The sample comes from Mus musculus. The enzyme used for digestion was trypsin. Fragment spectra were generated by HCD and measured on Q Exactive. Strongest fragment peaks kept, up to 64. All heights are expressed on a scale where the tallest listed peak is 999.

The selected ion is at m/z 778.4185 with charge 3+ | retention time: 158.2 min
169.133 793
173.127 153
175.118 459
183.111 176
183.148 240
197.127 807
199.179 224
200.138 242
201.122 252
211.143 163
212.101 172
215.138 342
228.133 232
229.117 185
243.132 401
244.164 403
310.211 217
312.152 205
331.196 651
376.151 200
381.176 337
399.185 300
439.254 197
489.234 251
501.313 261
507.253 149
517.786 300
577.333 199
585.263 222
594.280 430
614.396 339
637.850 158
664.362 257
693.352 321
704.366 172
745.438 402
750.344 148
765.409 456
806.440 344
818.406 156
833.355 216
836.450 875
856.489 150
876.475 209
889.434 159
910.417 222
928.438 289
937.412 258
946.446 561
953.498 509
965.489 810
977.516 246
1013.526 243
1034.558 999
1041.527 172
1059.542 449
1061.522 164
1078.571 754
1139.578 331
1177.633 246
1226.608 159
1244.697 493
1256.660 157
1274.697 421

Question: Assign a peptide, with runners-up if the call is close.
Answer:
  LIDM(+15.99)LSEAGLPVIEATSFVSPK: high, 99%

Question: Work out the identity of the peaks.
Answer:
199.179 → a_2
244.164 → y_2
310.211 → int(LPV)
331.196 → y_3
376.151 → int(IDM(+15.99))
439.254 → int(PVIE)
489.234 → b_4
577.333 → y_5
637.850 → y_12^2
664.362 → y_6
765.409 → y_7
818.406 → b_7
836.450 → y_8
889.434 → b_8
928.438 → b_9-H2O
946.446 → b_9
965.489 → y_9
1041.527 → b_10-H2O
1059.542 → b_10
1078.571 → y_10
1177.633 → y_11
1274.697 → y_12

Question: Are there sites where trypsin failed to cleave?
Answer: Zero.

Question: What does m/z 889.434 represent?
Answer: The peak at m/z 889.434 belongs to b_8, i.e. the first 8 residues (LIDMLSEA), charge 1+.

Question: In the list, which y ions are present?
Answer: y2, y3, y5, y6, y7, y8, y9, y10, y11 and y12.

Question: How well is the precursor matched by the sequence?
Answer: The error is +4.3 ppm relative to the theoretical m/z of 778.4151.